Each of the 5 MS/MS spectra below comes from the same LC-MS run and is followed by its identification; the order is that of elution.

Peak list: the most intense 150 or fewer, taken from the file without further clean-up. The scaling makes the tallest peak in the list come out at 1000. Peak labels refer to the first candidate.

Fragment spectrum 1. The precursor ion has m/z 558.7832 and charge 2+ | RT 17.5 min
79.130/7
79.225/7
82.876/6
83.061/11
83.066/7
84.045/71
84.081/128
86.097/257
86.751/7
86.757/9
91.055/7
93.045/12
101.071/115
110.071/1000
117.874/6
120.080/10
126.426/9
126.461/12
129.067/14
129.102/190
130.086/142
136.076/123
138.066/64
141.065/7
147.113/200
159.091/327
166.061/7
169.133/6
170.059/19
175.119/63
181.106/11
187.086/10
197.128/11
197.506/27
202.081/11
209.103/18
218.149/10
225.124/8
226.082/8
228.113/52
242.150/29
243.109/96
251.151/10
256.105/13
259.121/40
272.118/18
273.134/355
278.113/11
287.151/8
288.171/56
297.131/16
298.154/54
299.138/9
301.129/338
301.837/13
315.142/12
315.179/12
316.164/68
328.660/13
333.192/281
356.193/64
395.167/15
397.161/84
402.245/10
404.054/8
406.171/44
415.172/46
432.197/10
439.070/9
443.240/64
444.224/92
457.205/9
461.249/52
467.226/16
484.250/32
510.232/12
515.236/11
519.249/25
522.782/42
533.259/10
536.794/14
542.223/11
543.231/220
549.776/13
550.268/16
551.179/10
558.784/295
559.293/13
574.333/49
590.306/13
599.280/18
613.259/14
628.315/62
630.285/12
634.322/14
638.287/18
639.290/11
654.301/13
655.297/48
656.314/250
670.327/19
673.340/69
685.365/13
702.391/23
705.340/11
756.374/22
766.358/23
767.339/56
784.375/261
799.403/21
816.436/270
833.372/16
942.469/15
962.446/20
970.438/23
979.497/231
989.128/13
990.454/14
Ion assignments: 147.11 y1, 333.19 y2, 461.25 y3, 574.33 y4, 702.39 y5, 816.44 y6, 979.50 y7, 301.13 b2, 415.17 b3, 543.23 b4, 272.12 b4(2+), 656.31 b5, 328.66 b5(2+), 784.38 b6, 129.10 y1-18, 130.09 y1-17, 315.18 y2-18, 316.16 y2-17, 443.24 y3-18, 444.22 y3-17, 685.37 y5-17, 799.40 y6-17, 397.16 b3-18, 766.36 b6-18, 767.34 b6-17, 273.13 a2, 515.24 a4, 628.32 a5, 756.37 a6, 549.78 p-18(2+), 550.27 p-17(2+), 558.78 p(2+), 242.15 int(QL), 243.11 int(NQ), 278.11 int(YN), 287.15 int(QW-28), 315.14 int(QW), 356.19 int(NQL), 406.17 int(YNQ), 484.25 int(NQLQ), 84.05 imm(Q-17), 84.08 imm(K-17), 86.10 imm(L/I), 101.07 imm(Q), 110.07 imm(H), 136.08 imm(Y), 159.09 imm(W)
Possible identities: {"HYNQLQWK": "99%"}

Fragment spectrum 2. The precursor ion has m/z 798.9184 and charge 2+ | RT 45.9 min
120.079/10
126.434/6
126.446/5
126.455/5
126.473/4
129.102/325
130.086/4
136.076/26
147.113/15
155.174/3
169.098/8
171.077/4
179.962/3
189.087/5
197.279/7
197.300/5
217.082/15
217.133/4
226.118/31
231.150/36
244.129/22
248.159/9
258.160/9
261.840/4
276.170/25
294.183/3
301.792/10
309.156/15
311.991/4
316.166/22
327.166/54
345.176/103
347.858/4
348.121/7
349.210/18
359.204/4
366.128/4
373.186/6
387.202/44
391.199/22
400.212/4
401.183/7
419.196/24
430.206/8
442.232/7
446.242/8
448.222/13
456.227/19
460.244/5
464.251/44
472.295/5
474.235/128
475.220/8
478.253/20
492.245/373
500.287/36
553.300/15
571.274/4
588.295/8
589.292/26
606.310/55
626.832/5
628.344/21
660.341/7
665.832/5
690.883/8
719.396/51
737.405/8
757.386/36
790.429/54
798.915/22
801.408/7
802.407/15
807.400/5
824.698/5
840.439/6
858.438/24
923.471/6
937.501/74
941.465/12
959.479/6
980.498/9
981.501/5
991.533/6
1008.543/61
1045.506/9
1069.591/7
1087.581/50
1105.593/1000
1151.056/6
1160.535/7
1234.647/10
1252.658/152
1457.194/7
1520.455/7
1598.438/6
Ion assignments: 147.11 y1, 248.16 y2, 349.21 y3, 478.25 y4, 606.31 y5, 719.40 y6, 790.43 y7, 937.50 y8, 1008.54 y9, 1105.59 y10, 553.30 y10(2+), 1252.66 y11, 626.83 y11(2+), 690.88 y12(2+), 217.08 b2, 345.18 b3, 492.25 b4, 589.29 b5, 660.34 b6, 807.40 b7, 991.53 b9, 129.10 y1-18, 130.09 y1-17, 460.24 y4-18, 588.30 y5-18, 387.20 y7-17(2+), 1087.58 y10-18, 1234.65 y11-18, 327.17 b3-18, 474.24 b4-18, 475.22 b4-17, 189.09 a2, 464.25 a4, 798.92 p(2+), 169.10 int(PA), 244.13 int(DK), 276.17 int(KF), 316.17 int(FPA), 391.20 int(DKF), 442.23 int(AIQE), 500.29 int(PAFAI), 628.34 int(PAFAIQ), 120.08 imm(F)
Possible identities: {"TDKFPAFAIQETTK": "99%"}

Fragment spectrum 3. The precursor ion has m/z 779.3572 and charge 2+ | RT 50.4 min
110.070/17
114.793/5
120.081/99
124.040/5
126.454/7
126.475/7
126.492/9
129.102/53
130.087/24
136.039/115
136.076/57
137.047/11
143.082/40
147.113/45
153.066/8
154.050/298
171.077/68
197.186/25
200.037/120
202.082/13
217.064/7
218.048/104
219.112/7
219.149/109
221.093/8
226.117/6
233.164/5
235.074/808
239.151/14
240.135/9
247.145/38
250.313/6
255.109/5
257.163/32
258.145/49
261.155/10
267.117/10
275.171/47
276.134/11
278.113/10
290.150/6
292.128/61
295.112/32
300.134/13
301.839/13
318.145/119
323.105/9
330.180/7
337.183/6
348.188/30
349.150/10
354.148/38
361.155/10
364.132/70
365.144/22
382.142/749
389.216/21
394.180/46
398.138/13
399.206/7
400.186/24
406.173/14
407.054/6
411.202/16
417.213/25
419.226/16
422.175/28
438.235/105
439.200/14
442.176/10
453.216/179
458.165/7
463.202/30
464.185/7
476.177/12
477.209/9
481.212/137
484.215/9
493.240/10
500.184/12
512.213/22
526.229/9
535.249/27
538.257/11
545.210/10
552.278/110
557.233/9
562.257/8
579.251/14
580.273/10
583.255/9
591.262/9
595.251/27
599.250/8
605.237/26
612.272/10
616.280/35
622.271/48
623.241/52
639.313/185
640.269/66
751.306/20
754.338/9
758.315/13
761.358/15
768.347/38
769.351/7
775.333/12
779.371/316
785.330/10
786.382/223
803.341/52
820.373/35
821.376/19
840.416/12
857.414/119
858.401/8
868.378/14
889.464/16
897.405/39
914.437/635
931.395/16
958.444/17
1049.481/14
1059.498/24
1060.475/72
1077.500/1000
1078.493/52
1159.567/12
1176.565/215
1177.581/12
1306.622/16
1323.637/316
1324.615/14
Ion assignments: 147.11 y1, 275.17 y2, 438.24 y3, 552.28 y4, 639.31 y5, 786.38 y6, 857.41 y7, 914.44 y8, 1077.50 y9, 1176.57 y10, 1323.64 y11, 235.07 b2, 382.14 b3, 481.21 b4, 129.10 y1-18, 130.09 y1-17, 257.16 y2-18, 258.15 y2-17, 535.25 y4-17, 897.41 y8-17, 1059.50 y9-18, 1060.48 y9-17, 580.27 y10-17(2+), 1306.62 y11-17, 171.08 b2-64, 217.06 b2-18, 318.15 b3-64, 364.13 b3-18, 417.21 b4-64, 463.20 b4-18, 354.15 a3, 453.22 a4, 202.08 int(SN), 219.11 int(AF), 219.15 int(FV-28), 221.09 int(YG), 247.15 int(FV), 267.12 int(M[+15.9949]F-28), 276.13 int(GAF), 278.11 int(NY), 292.13 int(YQ), 295.11 int(M[+15.9949]F), 349.15 int(FSN), 365.14 int(SNY), 394.18 int(M[+15.9949]FV), 406.17 int(NYQ), 439.20 int(YGAF), 512.21 int(FSNY), 120.08 imm(F), 136.08 imm(Y)
Possible identities: {"SM[+15.9949]FVYGAFSNYQK": "99%"}

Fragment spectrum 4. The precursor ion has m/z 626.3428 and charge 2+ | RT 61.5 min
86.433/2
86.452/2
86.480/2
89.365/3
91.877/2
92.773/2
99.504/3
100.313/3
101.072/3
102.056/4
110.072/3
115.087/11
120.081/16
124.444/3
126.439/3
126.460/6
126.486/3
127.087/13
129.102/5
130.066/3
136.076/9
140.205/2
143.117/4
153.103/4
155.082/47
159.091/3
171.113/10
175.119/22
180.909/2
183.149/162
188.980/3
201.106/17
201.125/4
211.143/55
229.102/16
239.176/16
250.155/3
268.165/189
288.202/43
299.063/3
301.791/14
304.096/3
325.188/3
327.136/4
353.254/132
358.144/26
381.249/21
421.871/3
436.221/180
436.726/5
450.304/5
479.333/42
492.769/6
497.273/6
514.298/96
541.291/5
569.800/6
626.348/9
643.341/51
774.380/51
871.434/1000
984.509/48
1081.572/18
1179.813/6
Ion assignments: 175.12 y1, 288.20 y2, 514.30 y4, 643.34 y5, 774.38 y6, 871.43 y7, 436.22 y7(2+), 984.51 y8, 1081.57 y9, 541.29 y9(2+), 569.80 y10(2+), 171.11 b2, 268.17 b3, 381.25 b4, 497.27 y4-17, 153.10 b2-18, 250.16 b3-18, 143.12 a2, 353.25 a4, 127.09 int(GP-28), 155.08 int(GP), 183.15 int(PL-28), 201.11 int(PM-28), 211.14 int(PL), 229.10 int(PM), 358.14 int(PME), 102.06 imm(E), 436.73 y7(2+)+i
Possible identities: {"LGPLPMEPELR": "99%"}

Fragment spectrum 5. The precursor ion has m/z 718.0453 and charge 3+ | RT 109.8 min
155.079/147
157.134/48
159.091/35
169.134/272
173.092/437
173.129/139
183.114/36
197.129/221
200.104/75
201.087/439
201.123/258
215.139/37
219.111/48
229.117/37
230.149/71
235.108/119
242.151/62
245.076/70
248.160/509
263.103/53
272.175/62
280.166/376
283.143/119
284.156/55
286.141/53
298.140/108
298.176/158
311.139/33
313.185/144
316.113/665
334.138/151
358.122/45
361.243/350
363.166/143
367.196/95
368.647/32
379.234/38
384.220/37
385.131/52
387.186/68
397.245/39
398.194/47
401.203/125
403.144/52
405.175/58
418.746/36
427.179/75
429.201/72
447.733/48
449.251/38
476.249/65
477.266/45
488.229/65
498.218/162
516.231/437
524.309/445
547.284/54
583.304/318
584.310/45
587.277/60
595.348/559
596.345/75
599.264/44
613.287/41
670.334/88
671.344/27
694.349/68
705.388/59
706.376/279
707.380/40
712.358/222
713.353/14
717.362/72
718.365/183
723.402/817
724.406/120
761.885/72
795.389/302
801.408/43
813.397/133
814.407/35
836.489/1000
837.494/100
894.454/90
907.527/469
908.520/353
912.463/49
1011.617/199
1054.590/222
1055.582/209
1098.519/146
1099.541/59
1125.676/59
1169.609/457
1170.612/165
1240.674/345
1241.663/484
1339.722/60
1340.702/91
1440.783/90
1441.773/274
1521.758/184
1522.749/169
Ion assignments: 248.16 y2, 361.24 y3, 524.31 y4, 595.35 y5, 298.18 y5(2+), 723.40 y6, 836.49 y7, 418.75 y7(2+), 907.53 y8, 1054.59 y9, 1169.61 y10, 1240.67 y11, 1339.72 y12, 1440.78 y13, 201.09 b2, 316.11 b3, 429.20 b4, 516.23 b5, 613.29 b6, 712.36 b7, 813.40 b8, 912.46 b9, 1098.52 b11, 230.15 y2-18, 705.39 y6-18, 706.38 y6-17, 498.22 b5-18, 694.35 b7-18, 795.39 b8-18, 894.45 b9-18, 173.09 a2, 401.20 a4, 169.13 int(PV-28), 173.13 int(LS-28), 183.11 int(LS-18), 197.13 int(PV), 200.10 int(QA), 201.12 int(LS), 215.14 int(LT), 219.11 int(FA), 229.12 int(DL), 235.11 int(AY), 242.15 int(IQ), 245.08 int(ED), 263.10 int(DF), 286.14 int(VAD), 313.19 int(AIQ), 334.14 int(ADF), 363.17 int(QAY), 387.19 int(TVAD), 397.25 int(LSPV), 405.18 int(ADFA), 476.25 int(IQAY), 707.38 y6-17+i, 724.41 y6+i, 814.41 b8+i, 837.49 y7+i, 1170.61 y10+i
Possible identities: {"AEDLSPVTVADFAIQAYLTK": "99%"}

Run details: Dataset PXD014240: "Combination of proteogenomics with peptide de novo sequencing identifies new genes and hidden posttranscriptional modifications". Sample origin: Sordaria macrospora. Recorded for this sample: strain: R19027 (wild type); genotype: wild type; genome: PRJNA391581; material: mycelium; time: 7 days; medium: BMM liquid medium; method: trypsin digestion, pH 8. The peptides result from digestion with trypsin.